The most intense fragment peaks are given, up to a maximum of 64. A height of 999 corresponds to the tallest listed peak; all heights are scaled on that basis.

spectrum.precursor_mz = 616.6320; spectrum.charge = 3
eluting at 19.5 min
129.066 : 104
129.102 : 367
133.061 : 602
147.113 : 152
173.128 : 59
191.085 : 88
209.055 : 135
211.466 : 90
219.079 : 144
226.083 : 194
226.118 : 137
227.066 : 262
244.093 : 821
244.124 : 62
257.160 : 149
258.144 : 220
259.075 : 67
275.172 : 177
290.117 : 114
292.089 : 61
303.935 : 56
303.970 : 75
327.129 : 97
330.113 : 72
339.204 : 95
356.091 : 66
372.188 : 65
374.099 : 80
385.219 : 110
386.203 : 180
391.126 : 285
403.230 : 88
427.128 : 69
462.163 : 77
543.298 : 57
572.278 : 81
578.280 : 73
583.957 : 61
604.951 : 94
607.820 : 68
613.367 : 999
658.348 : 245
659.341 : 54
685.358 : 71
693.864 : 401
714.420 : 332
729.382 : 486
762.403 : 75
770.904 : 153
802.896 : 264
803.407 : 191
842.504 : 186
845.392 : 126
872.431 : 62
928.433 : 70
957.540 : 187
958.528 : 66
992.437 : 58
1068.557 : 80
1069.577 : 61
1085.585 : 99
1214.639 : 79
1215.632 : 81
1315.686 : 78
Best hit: DQM(ox)AATEQDKTPLQQK [0.99]
Modified residues: oxidation on M3 | Chemical formula: C75H126N22O30S | Monoisotopic mass: 1846.8731 Da | Backbone bonds with an ion: 13 of 15 | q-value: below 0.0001 | Source protein: Sarcoplasmic/endoplasmic reticulum calcium ATPase 1 (Atp2a1, Q8R429) | Species: Mus musculus | Order taken from the database: D1-Q2, P12-L13
Annotation: 129.102 [y(1)-H2O], 147.113 [y(1)], 191.085 [internal M(ox)A-CO], 219.079 [internal M(ox)A], 226.083 [b(2)-H2O], 227.066 [b(2)-NH3], 244.093 [b(2)], 257.160 [y(2)-H2O], 258.144 [y(2)-NH3], 275.172 [y(2)], 290.117 [internal M(ox)AA], 327.129 [b(3)-CH4SO], 339.204 [internal PLQ], 372.188 [internal QDK], 374.099 [b(3)-NH3], 385.219 [y(3)-H2O], 386.203 [y(3)-NH3], 391.126 [b(3)], 403.230 [y(3)], 462.163 [b(4)], 543.298 [y(9)++], 607.820 [y(10)++], 613.367 [y(5)], 658.348 [y(11)++], 685.358 [y(12)-NH3++], 693.864 [y(12)++], 714.420 [y(6)], 729.382 [y(13)++], 770.904 [y(14)-CH4SO++], 802.896 [y(14)++], 842.504 [y(7)], 957.540 [y(8)], 1068.557 [y(9)-NH3], 1085.585 [y(9)], 1214.639 [y(10)], 1215.632 [y(10) 13C], 1315.686 [y(11)]

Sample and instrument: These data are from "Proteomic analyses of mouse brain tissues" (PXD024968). The biological material was derived from Mus musculus. The protease here was trypsin. Fragmentation: HCD; instrument: Q Exactive HF.